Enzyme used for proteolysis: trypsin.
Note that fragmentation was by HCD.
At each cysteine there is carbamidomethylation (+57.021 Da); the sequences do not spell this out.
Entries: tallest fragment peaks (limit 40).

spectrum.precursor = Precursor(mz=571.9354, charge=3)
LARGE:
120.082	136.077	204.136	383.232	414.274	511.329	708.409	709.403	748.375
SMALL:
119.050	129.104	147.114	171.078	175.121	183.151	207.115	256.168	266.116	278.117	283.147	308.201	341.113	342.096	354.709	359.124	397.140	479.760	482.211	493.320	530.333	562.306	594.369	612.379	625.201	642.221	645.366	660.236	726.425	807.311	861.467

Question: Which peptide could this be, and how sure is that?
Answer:
1. QDDMTSFYNTPPLGK	0.99

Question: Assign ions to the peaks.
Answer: 120.082: imm. F, 129.104: y1-H2O, 136.077: imm. Y, 147.114: y1, 204.136: y2, 256.168: y5++, 278.117: int. YN, 308.201: int. PPL, 341.113: b3-H2O, 342.096: b3-NH3, 354.709: y7-H2O++, 359.124: b3, 414.274: y4, 511.329: y5, 594.369: y6-H2O, 612.379: y6, 660.236: b6-H2O, 708.409: y7-H2O, 726.425: y7, 807.311: b7-H2O